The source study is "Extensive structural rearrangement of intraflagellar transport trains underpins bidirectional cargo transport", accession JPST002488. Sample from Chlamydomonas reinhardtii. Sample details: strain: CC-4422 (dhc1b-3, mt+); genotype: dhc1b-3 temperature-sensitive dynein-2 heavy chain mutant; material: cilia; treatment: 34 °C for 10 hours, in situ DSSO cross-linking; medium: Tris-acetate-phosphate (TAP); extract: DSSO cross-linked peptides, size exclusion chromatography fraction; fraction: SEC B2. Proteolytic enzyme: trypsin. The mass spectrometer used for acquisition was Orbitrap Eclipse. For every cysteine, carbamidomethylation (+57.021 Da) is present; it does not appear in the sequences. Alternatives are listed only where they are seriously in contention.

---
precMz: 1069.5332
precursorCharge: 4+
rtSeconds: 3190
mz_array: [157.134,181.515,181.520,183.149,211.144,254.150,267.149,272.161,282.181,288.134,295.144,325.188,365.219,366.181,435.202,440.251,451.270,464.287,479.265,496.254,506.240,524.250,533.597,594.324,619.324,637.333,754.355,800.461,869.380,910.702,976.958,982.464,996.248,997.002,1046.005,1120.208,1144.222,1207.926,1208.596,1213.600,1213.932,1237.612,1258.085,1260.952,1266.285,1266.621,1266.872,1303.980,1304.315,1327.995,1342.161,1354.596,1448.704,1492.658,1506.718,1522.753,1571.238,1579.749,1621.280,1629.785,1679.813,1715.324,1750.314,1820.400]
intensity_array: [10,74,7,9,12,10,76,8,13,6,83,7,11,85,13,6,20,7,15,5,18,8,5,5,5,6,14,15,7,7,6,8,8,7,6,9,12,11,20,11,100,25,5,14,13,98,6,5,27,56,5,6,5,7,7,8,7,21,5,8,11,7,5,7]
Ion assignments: {"y6": 594.324, "y7 +C": 754.355, "y8 +D": 869.380, "y9 +L": 982.464, "y12 +EQD": 1354.596, "y17(2+)": 976.958, "y33(3+)": 1213.600, "y35(3+) +SA": 1266.285, "y36(3+) +I": 1303.980, "b2 +FF": 295.144, "b3 +A": 366.181, "b4 +I": 479.265, "b6 +SA": 637.333, "b6-H2O": 619.324, "a2": 267.149, "a4": 451.270, "internal AIS-H2O": 254.150, "internal AIS": 272.161, "internal APL": 282.181}
Call: FFAISAPLATVFDNTGKDTVVQFSVKHEQDLDCGGGYIK
Match probability: 90%
Other possibilities: none
Molecular formula: C193H292N48O60S
Theoretical neutral mass: 4274.0994 Da
Error: +1.0 ppm
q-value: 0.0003
From protein: Calreticulin (Q9STD3)
Position in protein: 74-112
Precursor neutral mass: 4274.104 Da
Stretches of unproven order: S5-A6, P7-Q22, F23-H27, E28-D30, G34-K39